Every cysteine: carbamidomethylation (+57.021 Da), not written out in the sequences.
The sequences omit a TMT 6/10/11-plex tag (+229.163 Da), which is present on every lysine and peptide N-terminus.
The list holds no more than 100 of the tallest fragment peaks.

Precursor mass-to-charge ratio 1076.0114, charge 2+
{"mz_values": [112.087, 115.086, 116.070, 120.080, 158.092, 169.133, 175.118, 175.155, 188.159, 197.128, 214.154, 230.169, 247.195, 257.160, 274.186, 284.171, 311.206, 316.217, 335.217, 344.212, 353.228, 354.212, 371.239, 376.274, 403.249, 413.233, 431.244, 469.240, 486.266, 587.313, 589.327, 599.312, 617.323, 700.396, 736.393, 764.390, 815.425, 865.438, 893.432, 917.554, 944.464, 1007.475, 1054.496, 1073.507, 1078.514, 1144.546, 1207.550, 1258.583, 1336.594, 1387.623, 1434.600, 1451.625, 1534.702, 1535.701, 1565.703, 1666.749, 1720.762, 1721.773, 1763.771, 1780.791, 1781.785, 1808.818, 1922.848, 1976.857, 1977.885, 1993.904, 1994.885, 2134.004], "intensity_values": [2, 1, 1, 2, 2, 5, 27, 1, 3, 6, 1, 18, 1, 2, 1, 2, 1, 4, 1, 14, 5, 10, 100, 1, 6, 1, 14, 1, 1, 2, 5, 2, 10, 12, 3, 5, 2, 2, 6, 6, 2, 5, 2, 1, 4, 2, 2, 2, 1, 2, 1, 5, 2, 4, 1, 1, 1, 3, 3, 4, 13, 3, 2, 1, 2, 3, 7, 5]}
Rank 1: NSWFENAEEDLTDPVR (confidence 99%)
Elemental formula: C91[13C]4H140N23[15N]O33
Theoretical neutral mass: 2150.0119 Da
Precursor error: -1.7 ppm
Bond coverage: 15 of 15
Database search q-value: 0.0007
Source protein: EF-hand domain-containing protein (NEMVEDRAFT_v1g153193, A8DV03)
Taxon: Nematostella vectensis
Neutral mass: 2150.008 Da
Annotation: y3 371.24 | y1 175.12 | intact tag 230.17 | b2 431.24 | b1 344.21 | y6 700.40 | y3-NH3 354.21 | b3 617.32 | b5 893.43 | int. PV 197.13 | a2 403.25 | int. PV-CO 169.13 | b4 764.39 | a3 589.33 | b6 1007.48 | y3-H2O 353.23 | b10 1451.63 | a1 316.22 | b7 1078.51 | b13 1780.79 | a4 736.39 | y11 1258.58 | y1-NH3 158.09 | b8 1207.55 | y7 815.43 | y13 1534.70 | y8 944.46 | a5 865.44 | y10 1144.55 | y2-NH3 257.16 | imm F 120.08 | y12 1387.62 | b3-H2O 599.31 | y5 587.31 | imm R-NH3 112.09 | b2-H2O 413.23 | y4-NH3 469.24 | y4 486.27 | y9 1073.51 | b9 1336.59 | y2 274.19 | y14 1720.76 | b10-NH3 1434.60

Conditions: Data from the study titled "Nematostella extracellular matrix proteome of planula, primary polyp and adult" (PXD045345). The biological source of the sample is Nematostella vectensis. Experimental condition: material: decellularized mesoglea (extracellular matrix). Proteins were proteolysed with trypsin. Instrument | Q Exactive.